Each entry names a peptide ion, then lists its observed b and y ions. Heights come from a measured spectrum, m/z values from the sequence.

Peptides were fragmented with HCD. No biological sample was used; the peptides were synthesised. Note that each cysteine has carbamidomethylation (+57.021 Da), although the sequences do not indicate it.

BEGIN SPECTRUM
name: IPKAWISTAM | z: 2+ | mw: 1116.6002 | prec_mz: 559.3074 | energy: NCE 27
  m/z (Th) norm. int.        ion
--------------------------------
    150.06        951         y1
    211.14        128         b2
    221.10        999         y2
    322.14        173         y3
    339.24         56         b3
    409.18        251         y4
    410.28         90         b4
    449.26         84     b8(2+)
    484.78        195     b9(2+)
    502.77        780     y9(2+)
    522.26        135         y5
    596.36        360         b5
    708.34         41         y6
    709.44        621         b6
    796.47        344         b7
    897.52        684         b8
    907.47        242         y8
    968.56        632         b9
   1004.52        718         y9
END SPECTRUM

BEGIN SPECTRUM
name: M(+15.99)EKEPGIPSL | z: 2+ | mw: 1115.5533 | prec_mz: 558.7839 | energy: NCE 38
  m/z (Th) norm. int.        ion
--------------------------------
    132.10         85         y1
    219.13        391         y2
    277.09        102         b2
    316.19        999         y3
    405.18         89         b3
    534.22        252         b4
    631.28         38         b5
    688.30        161         b6
    801.38        249         b7
END SPECTRUM

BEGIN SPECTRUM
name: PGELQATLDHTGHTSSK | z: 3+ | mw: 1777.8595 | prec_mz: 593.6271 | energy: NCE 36
  m/z (Th) norm. int.        ion
--------------------------------
    147.11        409         y1
    155.08        739         b2
    234.14        291         y2
    284.12        999         b3
    321.18        280         y3
    397.21        345         b4
    422.22        358         y4
    427.71        100     y8(2+)
    525.27        234         b5
    559.28        125         y5
    616.30        383         y6
    627.81         88    y12(2+)
    679.33         86    b13(2+)
    717.35        516         y7
    748.38        106    y14(2+)
    841.41        211    y16(2+)
    854.41        378         y8
    925.46        108         b9
    969.44        355         y9
   1183.57        204        y11
   1254.61        226        y12
END SPECTRUM